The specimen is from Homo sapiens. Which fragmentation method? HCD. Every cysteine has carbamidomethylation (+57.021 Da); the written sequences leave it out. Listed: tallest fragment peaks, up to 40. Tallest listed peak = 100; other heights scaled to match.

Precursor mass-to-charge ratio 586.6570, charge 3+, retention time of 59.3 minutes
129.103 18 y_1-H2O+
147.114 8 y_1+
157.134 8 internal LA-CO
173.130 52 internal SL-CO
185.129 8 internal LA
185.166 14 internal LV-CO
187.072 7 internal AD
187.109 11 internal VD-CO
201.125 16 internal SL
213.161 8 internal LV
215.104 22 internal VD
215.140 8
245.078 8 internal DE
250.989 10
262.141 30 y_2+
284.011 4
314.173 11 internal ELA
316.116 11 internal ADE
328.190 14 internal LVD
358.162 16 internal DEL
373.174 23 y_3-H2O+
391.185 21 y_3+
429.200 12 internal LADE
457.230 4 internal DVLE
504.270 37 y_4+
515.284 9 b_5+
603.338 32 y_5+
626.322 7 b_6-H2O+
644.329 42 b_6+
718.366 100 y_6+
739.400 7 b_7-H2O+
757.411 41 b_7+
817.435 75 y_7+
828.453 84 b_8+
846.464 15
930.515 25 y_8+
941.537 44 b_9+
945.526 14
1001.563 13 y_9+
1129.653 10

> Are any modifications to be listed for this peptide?
No, none.

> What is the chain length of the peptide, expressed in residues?
The peptide has 16 residues.

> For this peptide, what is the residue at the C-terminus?
Lysine, i.e. K.

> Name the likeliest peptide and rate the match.
KSLADELALVDVLEDK, 0.99

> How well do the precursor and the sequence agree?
+1.9 ppm, based on a calculated m/z of 586.6559.